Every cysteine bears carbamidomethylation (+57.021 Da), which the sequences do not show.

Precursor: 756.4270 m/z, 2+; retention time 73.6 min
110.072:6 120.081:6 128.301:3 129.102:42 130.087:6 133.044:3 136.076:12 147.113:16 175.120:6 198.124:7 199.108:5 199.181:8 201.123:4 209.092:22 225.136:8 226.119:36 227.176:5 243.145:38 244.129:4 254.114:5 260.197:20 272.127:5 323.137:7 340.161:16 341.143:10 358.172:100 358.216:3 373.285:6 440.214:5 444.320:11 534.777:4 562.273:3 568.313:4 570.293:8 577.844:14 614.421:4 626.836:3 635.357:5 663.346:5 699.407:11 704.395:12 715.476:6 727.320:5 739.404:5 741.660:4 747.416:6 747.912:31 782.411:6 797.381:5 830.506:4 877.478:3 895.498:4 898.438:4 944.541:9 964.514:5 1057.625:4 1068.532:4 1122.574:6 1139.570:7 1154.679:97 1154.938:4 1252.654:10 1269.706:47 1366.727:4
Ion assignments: 147.11 is y1, 260.20 is y2, 373.29 is y3, 444.32 is y4, 614.42 is y6, 715.48 is y7, 830.51 is y8, 944.54 is y9, 1057.63 is y10, 1154.68 is y11, 577.84 is y11^2, 1269.71 is y12, 635.36 is y12^2, 699.41 is y13^2, 243.15 is b2, 358.17 is b3, 568.31 is b5, 797.38 is b7, 898.44 is b8, 1068.53 is b10, 534.78 is b10^2, 1139.57 is b11, 570.29 is b11^2, 1252.65 is b12, 626.84 is b12^2, 129.10 is y1-H2O, 130.09 is y1-NH3, 225.14 is b2-H2O, 226.12 is b2-NH3, 340.16 is b3-H2O, 341.14 is b3-NH3, 747.42 is parent-H2O^2, 747.91 is parent-NH3^2, 199.18 is internal-LL-CO, 227.18 is internal-LL, 244.13 is internal-KD, 440.21 is internal-DPLN
Candidate: NKDPLNDTAVALLK, tentative; alternatively NKDPLNDTAVAILK, tentative
Measured neutral mass: 1510.839 Da

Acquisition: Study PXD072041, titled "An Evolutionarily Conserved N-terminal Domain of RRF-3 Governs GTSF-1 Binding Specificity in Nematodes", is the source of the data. Organisms in this study: Caenorhabditis briggsae and Pristionchus pacificus. Sample conditions: material: whole animals (gravid adults); genotype: wild type; treatment: IgG control (rabbit IgG); time: adult; extract: immunoprecipitation. Proteolysis was carried out with trypsin. These are HCD spectra acquired on Q Exactive Plus.